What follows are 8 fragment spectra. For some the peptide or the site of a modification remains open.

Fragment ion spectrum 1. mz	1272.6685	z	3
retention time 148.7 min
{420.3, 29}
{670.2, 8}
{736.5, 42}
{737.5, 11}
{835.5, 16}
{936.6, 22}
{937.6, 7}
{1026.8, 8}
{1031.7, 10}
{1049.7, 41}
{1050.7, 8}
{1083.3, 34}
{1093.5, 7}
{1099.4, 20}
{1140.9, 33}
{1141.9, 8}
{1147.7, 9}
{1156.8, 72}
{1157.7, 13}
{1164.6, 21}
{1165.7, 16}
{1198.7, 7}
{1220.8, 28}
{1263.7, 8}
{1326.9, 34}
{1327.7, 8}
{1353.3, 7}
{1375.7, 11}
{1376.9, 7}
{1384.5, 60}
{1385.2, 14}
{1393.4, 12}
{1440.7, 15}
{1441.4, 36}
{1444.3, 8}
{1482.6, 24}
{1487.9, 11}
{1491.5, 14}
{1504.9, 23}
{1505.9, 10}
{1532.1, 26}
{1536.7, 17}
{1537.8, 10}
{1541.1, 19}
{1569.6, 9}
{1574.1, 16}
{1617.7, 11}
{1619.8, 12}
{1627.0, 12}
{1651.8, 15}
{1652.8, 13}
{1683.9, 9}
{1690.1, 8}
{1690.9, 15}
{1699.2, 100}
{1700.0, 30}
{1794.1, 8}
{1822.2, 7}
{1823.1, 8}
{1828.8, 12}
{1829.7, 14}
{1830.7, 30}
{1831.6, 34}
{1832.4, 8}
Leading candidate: (tmtpro)-N(deam)YSPYYNTIDDLK(tmtpro)DQIVDLTVGNNK(tmtpro)
Est. probability: 85%
Competing matches: (tmtpro)-NYSPYYN(deam)TIDDLK(tmtpro)DQIVDLTVGNNK(tmtpro) (10%)
The peaks do not settle the modification site.
Bonds covered: 16 of 24 | From protein: Keratin, type I cytoskeletal 9 (KRT9, P35527) | Location: 200-224
What each peak is under the best match: y24^2+ (1699.2) | b14^2+ (1156.8) | b18^2+ (1384.5) | y4 (736.5) | y7 (1049.7) | b17^2+ (1326.9) | y14^2+ (1083.3) | y15^2+ (1140.9) | b1 (420.3) | b15^2+ (1220.8) | y11 (1504.9) | y6 (936.6) | y8 (1164.6) | b13^2+ (1099.4) | b21^2+ (1541.1) | b10 (1536.7) | y22^2+ (1574.1) | y8 isotope (1165.7) | y5 (835.5) | b19^2+ (1440.7) | b11 (1651.8) | b20^2+ (1491.5) | b11 isotope (1652.8) | y12 (1619.8) | y11-NH3 (1487.9) | y4 isotope (737.5) | b10 isotope (1537.8) | y7-H2O (1031.7) | y11 isotope (1505.9) | b14-H2O^2+ or y8-NH3 (1147.7) | b22^2+ (1569.6) | y24-H2O^2+ (1690.1) | y7 isotope (1050.7) | y13^2+ (1026.8) | b3 (670.2) | y9 (1263.7) | b6 (1093.5) | y6 isotope (937.6) | y19-H2O^2+ (1353.3)

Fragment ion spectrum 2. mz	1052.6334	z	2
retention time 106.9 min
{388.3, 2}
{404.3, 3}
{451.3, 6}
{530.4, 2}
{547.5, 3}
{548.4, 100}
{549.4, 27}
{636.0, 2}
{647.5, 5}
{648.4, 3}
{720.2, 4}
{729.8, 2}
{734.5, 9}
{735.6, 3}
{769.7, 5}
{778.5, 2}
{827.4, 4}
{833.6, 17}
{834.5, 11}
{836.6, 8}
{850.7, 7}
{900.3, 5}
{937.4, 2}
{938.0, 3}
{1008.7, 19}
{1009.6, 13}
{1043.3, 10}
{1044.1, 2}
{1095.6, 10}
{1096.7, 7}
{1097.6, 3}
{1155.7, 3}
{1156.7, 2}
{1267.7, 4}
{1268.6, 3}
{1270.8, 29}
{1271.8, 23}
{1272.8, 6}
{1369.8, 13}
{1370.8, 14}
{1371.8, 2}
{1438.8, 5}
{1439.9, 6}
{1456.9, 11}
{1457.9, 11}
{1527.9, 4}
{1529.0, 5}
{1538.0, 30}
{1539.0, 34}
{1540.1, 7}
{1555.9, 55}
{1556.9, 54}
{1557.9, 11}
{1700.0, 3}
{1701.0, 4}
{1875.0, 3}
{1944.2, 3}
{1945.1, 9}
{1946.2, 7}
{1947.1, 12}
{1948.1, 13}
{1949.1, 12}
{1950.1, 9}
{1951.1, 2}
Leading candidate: (tmtpro)-VK(tmtpro)GDFDVSVPK(tmtpro) isolated at M+1
Est. probability: 99%
Bonds covered: 9 of 10 | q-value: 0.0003 | From protein: Neuroblast differentiation-associated protein AHNAK (AHNAK, Q09666) | Location: 4863-4873
What each peak is: y2 (548.4) | b9 (1555.9) | b9 isotope (1556.9) | b9-NH3 (1539.0) | b9-H2O (1538.0) | b6 (1270.8) | y2 isotope (549.4) | b6 isotope (1271.8) | b4 (1008.7) | y5 (833.6) | b7 isotope (1370.8) | b7 (1369.8) | b4 isotope (1009.6) | b8 isotope (1457.9) | b8 (1456.9) | y5 isotope (834.5) | y7 (1095.6) | precursor-H2O^2+ (1043.3) | y4 (734.5) | b2 (836.6) | y7 isotope (1096.7) | y10^2+ (850.7) | b9-NH3 isotope (1540.1) | y1 (451.3) | b8-NH3 (1439.9) | y3 (647.5) | b8-H2O (1438.8) | a9 (1527.9) | y10 isotope (1701.0) | y9 (1267.7) | y10 (1700.0) | b5 (1155.7) | y9 isotope (1268.6) | y4 isotope (735.6) | b1 (404.3) | b9^2+ (778.5) | y2-H2O (530.4) | b6^2+ (636.0) | b5 isotope (1156.7)

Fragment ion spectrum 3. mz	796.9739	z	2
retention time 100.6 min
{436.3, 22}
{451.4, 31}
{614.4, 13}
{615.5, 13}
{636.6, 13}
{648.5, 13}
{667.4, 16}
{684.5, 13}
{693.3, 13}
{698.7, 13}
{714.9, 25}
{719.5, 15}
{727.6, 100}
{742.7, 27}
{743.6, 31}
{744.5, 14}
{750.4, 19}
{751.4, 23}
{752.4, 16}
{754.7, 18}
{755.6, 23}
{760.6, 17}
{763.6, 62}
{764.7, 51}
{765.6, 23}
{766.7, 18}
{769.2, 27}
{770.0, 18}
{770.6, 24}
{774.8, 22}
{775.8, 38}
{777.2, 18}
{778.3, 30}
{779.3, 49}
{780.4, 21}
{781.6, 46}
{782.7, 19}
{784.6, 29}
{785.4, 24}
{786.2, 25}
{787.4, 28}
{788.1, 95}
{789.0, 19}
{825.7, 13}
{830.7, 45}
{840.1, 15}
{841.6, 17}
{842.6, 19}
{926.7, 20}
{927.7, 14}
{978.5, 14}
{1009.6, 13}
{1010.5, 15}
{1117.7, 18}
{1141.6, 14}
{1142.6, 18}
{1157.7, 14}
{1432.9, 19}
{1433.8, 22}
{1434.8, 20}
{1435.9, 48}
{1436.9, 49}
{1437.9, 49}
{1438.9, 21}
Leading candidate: (tmtpro)-MVIN(deam)HLEK(tmtpro)
Est. probability: 40%
What each peak is: precursor-H2O^2+ (788.1) | b4 (763.6) | y4 (830.7) | y1 (451.4) | b1 (436.3) | b7 (1142.6) | y7 (1157.7) | b3 (648.5)

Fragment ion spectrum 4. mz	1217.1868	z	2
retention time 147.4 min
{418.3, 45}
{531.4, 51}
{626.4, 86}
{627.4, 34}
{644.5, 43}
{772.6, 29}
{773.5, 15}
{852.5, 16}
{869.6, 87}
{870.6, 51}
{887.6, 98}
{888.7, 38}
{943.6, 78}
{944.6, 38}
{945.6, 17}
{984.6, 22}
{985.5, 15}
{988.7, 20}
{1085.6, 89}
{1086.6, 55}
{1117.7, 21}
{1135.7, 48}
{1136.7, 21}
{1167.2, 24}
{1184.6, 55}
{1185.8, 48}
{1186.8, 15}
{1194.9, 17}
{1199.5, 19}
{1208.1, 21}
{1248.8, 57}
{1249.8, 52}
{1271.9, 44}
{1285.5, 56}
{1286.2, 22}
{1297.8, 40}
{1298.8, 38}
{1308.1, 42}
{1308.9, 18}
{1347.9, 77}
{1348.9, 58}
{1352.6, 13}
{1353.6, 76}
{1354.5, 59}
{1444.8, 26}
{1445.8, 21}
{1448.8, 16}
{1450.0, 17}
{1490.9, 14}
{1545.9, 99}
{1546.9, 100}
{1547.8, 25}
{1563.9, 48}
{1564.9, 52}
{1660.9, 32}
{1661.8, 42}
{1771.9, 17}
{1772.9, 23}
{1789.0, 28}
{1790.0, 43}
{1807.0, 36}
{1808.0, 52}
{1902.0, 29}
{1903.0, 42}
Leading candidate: (tmtpro)-LLLQDTFLVTDQDAGLLPR isolated at M+1
Est. probability: 95%
Bonds covered: 12 of 18 | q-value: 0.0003 | From protein: Triple functional domain protein (TRIO, O75962) | Location: 2164-2182
What each peak is: y14 isotope (1546.9) | y14 (1545.9) | b5 (887.6) | y10 (1085.6) | y8 (869.6) | y6 (626.4) | b9 (1347.9) | b9 isotope (1348.9) | b8 (1248.8) | y10 isotope (1086.6) | y11 (1184.6) | b8 isotope (1249.8) | b11 isotope (1564.9) | y8 isotope (870.6) | b2 (531.4) | b7 (1135.7) | b11 (1563.9) | y11 isotope (1185.8) | b1 (418.3) | b13-NH3 (1790.0) | b3 (644.5) | y17 isotope (1903.0) | y12 (1297.8) | y12 isotope (1298.8) | b5 isotope (888.7) | b13 (1807.0) | y6 isotope (627.4) | y15 (1660.9) | y17 (1902.0) | b4 (772.6) | y16 (1789.0) | y13 (1444.8) | y16-NH3 isotope (1772.9) | y9 (984.6) | y13 isotope (1445.8) | b7-H2O (1117.7) | b7 isotope (1136.7) | b6 (988.7) | y16-NH3 (1771.9) | b10 isotope (1450.0) | b10 (1448.8) | y8-NH3 (852.5) | b4 isotope (773.5) | y9 isotope (985.5)

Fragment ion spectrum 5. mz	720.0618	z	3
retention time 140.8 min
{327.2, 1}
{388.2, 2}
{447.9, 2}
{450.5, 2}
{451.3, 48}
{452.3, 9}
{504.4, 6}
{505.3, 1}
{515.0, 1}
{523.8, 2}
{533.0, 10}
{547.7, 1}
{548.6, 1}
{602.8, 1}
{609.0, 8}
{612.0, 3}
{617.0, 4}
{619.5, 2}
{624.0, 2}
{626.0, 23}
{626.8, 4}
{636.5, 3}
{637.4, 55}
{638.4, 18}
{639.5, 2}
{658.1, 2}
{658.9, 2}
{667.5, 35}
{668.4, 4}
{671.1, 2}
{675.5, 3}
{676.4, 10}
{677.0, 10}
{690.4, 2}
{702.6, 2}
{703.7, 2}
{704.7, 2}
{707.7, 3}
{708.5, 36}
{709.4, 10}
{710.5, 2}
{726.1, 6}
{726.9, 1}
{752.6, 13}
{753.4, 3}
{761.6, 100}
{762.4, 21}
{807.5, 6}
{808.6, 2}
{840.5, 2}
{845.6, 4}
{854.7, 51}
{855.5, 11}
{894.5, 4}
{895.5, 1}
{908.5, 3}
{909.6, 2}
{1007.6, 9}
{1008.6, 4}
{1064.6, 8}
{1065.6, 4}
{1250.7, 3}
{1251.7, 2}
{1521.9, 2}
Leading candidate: (tmtpro)-TDGSGTALGWTVAWK(tmtpro)
Est. probability: 99%
Bonds covered: 8 of 14 | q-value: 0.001 | From protein: Streptavidin (P22629) | Location: 90-104 | Specificity: one end was not made by the enzyme
What each peak is: b13^2+ (761.6) | y2 (637.4) | b14^2+ (854.7) | y1 (451.3) | y3 (708.5) | b11-H2O^2+ (667.5) | b10^2+ (626.0) | y2 isotope (638.4) | b13-H2O^2+ (752.6) | y3 isotope (709.4) | b9^2+ (533.0) | b11^2+ (676.4) | y1 isotope (452.3) | b8 (1007.6) | b9 (1064.6) | y4 (807.5) | b12^2+ (726.1) | b8^2+ (504.4) | b9 isotope (1065.6) | b8 isotope (1008.6) | b7 (894.5) | b10-H2O^2+ (617.0) | b14-H2O^2+ (845.6) | y5 (908.5) | b10 (1250.7) | y2-H2O (619.5) | b10 isotope (1251.7) | y4 isotope (808.6) | b13 (1521.9) | y5 isotope (909.6) | b7 isotope (895.5)

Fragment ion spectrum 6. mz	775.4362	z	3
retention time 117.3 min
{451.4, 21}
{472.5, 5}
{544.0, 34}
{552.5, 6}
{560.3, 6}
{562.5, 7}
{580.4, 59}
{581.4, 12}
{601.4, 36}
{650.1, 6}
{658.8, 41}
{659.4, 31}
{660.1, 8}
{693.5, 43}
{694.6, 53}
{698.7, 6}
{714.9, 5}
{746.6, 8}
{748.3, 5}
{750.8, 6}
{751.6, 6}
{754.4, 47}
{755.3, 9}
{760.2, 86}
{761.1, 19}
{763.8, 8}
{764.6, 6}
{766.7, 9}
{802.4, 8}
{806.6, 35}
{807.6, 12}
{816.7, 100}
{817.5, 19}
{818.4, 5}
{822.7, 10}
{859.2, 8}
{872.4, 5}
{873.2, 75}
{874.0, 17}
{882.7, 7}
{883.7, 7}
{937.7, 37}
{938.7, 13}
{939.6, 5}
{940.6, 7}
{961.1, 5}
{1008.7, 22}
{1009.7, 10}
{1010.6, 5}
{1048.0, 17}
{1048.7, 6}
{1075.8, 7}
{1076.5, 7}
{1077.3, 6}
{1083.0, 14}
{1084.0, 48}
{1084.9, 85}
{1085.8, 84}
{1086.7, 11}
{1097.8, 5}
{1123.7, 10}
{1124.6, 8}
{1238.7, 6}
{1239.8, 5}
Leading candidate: (tmtpro)-K(tmtpro)SFN(deam)DDAMLIEK(tmtpro)
Est. probability: 95%
Bonds covered: 8 of 11 | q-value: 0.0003 | From protein: Methylcrotonoyl-CoA carboxylase subunit alpha, mitochondrial (MCCC1, Q96RQ3) | Location: 237-248
What each peak is: b9^2+ (816.7) | b8^2+ (760.2) | b10^2+ (873.2) | y2 (580.4) | b7^2+ (694.6) | y3 (693.5) | b6^2+ (658.8) | y5 or b11^2+ (937.7) | b5^2+ (601.4) | y4 (806.6) | b4^2+ (544.0) | y6 (1008.7) | y1 (451.4) | y4 isotope (807.6) | y2 isotope (581.4) | y7 (1123.7) | y6 isotope (1009.7) | y7 isotope (1124.6) | y8 (1238.7) | y8 isotope (1239.8)

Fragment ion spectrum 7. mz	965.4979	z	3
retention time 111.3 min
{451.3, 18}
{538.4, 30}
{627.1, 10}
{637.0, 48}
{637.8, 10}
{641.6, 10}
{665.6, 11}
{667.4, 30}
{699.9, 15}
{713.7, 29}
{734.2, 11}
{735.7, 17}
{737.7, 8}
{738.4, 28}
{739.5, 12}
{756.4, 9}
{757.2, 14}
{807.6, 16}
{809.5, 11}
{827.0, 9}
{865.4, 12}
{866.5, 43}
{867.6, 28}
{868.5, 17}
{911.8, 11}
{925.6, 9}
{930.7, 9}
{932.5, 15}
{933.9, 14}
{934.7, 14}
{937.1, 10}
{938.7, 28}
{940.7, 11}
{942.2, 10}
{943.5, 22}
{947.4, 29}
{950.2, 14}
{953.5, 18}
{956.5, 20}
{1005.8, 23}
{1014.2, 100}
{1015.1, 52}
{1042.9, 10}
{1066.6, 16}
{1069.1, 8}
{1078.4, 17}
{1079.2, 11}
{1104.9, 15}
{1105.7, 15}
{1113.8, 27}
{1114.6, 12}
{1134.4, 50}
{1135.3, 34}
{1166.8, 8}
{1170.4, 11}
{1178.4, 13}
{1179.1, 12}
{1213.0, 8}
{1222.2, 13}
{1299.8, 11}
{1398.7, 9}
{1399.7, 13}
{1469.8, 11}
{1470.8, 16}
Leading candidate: (tmtpro)-IEESSSQSFVASEN(deam)QVGAAESK(tmtpro) isolated at M+1
Est. probability: 65%
Competing matches: (tmtpro)-IEESSSQSFVASENQVGAAESK(tmtpro) isolated at M+2 (10%); (tmtpro)-IEESSSQSFVASENQ(deam)VGAAESK(tmtpro) isolated at M+1 (10%)
The 1 Da shift has two readings: isotope or deamidation.
From protein: NEDD4-binding protein 2 (N4BP2, Q86UW6) | Location: 94-115
What each peak is under the best match: b16^2+ or y17-NH3^2+ (1014.2) | y6 (866.5) | y3 (667.4) | y2 (538.4) | y6 isotope (867.6) | y4 (738.4) | y1 (451.3) | b11^2+ (735.7) | b21^2+ (1222.2) | y4 isotope (739.5) | b11 (1469.8) | b9 (1299.8) | y5 (809.5) | b17^2+ (1042.9) | b10 (1398.7)

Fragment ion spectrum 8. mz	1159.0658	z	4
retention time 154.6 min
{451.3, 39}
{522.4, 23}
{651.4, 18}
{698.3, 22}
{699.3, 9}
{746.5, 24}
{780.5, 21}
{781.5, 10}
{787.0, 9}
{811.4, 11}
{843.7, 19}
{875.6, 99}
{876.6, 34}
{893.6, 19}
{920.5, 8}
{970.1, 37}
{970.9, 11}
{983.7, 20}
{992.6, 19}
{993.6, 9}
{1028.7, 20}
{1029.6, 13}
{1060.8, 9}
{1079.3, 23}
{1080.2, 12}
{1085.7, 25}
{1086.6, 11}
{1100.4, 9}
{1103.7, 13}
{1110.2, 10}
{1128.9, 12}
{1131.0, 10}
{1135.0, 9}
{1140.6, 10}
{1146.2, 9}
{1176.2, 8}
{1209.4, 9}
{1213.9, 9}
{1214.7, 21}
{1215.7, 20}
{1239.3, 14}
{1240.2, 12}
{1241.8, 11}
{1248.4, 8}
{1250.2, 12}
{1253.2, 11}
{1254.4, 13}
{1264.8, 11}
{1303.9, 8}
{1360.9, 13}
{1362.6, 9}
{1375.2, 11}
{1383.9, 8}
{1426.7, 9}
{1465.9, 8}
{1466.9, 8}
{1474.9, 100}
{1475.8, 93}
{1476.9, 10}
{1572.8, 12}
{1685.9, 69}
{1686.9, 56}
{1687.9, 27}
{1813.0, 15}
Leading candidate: (tmtpro)-LNTLEPLEDQDLPMNELDES(ph)EEEEMITVVLEEAK(tmtpro)
Est. probability: 55%
Competing matches: (tmtpro)-LNTLEPLEDQDLPMNELDESEEEEMIT(ph)VVLEEAK(tmtpro) (25%)
The peaks do not settle the modification site.
What each peak is under the best match: y22^2+ (1474.9) | b5 (875.6) | b12 (1685.9) | b12 isotope (1686.9) | y1 (451.3) | b5 isotope (876.6) | b7 (1085.7) | b4 (746.5) | y2 (522.4) | y4 (780.5) | b8 (1214.7) | b8 isotope (1215.7) | y6 (992.6) | b12^2+ (843.7) | y5 (893.6) | y3 (651.4) | y18^2+ (1239.3) | y20^2+ (1360.9) | b11 (1572.8) | b7 isotope (1086.6) | y4 isotope (781.5) | y6 isotope (993.6) | y22-H2O^2+ (1465.9) | y19^2+ (1303.9)

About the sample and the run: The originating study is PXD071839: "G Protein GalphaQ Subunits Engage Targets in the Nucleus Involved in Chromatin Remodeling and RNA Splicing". Sample source (organism): Homo sapiens. Experimental condition: strain: HEK293A; material: cells; extract: streptavidin pulldown of biotinylated proteins; multiplexed conditions: Galphaq(Q209L)-TurboID, Galphaq(wild type)-TurboID, TurboID-CaaX control. Digest: trypsin. The instrument was Orbitrap Fusion, and the fragmentation method was CID. The fragment scans are low resolution (about ±0.5 m/z).